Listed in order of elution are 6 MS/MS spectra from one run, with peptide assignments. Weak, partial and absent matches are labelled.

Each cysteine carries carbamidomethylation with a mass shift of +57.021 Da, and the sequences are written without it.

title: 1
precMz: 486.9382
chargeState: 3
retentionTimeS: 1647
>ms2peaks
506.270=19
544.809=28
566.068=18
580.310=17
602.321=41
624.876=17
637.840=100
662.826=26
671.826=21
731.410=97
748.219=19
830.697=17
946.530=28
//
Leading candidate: AIADAASKSEINLR (prob. 90%)
Formula: C61H107N19O22
Matched intensity: 66%
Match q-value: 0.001
Residues whose order the peaks leave open: A1-I2, S7-K8, S9-R14
Assigned peaks:
y12^2: 637.840
y6: 731.410
y11^2: 602.321
y8: 946.530
y10^2: 544.809

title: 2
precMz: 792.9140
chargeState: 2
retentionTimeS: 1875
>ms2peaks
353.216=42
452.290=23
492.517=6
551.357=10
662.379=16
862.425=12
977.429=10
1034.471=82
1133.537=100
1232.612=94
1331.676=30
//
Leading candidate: PGVVVVGDAEGSEELK (prob. 90%)
Formula: C68H113N17O26
Matched intensity: 92%
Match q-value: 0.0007
Residues whose order the peaks leave open: P1-V3, G7-D8, A9-K16
Assigned peaks:
y11: 1133.537
y12: 1232.612
y10: 1034.471
b4: 353.216
y13: 1331.676
b5: 452.290
y8: 862.425
b6: 551.357

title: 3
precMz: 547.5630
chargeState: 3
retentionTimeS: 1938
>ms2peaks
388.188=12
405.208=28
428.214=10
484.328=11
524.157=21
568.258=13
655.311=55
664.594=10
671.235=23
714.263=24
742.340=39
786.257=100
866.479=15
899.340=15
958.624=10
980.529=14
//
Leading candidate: APSEDFDLSSYNSGK plus an aluminium ion in place of three protons (+23.958 Da), site not determined (prob. 40%); alternatively something unlisted (prob. 60%)
Assigned peaks:
b7: 786.257
y6: 655.311
y7: 742.340
y4: 405.208
b6: 671.235
b5: 524.157
b8: 899.340
y4-17: 388.188
y8^2: 428.214

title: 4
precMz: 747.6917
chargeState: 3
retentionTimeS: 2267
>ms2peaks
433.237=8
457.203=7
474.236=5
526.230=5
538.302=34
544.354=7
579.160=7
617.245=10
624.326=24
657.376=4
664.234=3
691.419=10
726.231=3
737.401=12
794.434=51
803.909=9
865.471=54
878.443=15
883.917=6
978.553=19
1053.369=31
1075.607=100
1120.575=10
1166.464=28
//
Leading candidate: EPTFCMGDDIPLAGLSQRPH (prob. 90%)
Formula: C96H149N27O31S2
Matched intensity: 85%
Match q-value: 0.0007
Residues whose order the peaks leave open: E1-F4, M6-D9, S16-H20
Assigned peaks:
y10: 1075.607
y8: 865.471
y7: 794.434
y10^2: 538.302
b9: 1053.369
b10: 1166.464
y5: 624.326
y9: 978.553
y6: 737.401
b5-18: 617.245
y15^2: 803.909
y8^2: 433.237
b4-18: 457.203
y16^2: 883.917

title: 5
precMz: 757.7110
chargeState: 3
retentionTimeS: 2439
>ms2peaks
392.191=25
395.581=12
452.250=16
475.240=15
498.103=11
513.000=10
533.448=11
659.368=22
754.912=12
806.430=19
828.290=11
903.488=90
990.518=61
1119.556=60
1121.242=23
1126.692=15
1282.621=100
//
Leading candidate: YLDLQNELYESPFAIYHR (prob. 90%)
Formula: C106H151N25O31
Matched intensity: 75%
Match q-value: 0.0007
Residues whose order the peaks leave open: Y1-L8, A14-I15, Y16-R18
Assigned peaks:
y10: 1282.621
y7: 903.488
y8: 990.518
y9: 1119.556
y5: 659.368
y6: 806.430
y7^2: 452.250
y3: 475.240

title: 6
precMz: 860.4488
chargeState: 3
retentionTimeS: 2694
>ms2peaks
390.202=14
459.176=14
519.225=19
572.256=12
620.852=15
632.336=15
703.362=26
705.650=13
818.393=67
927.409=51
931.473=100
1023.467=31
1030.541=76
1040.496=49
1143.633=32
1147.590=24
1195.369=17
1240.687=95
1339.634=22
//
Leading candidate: TNGPVLDDDILADPLVIDAIENEK (prob. 45%); alternatively TNGPVLDDDIIADPLVIDAIENEK (prob. 45%)
Assigned peaks (first sequence):
y8: 931.473
y11: 1240.687
y9: 1030.541
y7: 818.393
b9: 927.409
b10: 1040.496
y10: 1143.633
b10-17: 1023.467
y6: 703.362
b13: 1339.634
y11^2: 620.852
y5: 632.336
internal-LDDD: 459.176
y3: 390.202

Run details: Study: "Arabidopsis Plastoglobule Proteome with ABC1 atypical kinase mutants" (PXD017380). The sample was obtained from Arabidopsis thaliana. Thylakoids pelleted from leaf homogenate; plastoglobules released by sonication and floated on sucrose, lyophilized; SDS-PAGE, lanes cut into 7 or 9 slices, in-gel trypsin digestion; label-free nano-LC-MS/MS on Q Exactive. Conditions of this sample: strain: Col-0; time: 2.5 weeks growth; medium: soil, 16 hour photoperiod. Peptides were produced with trypsin as the protease. For these measurements the instrument was Q Exactive.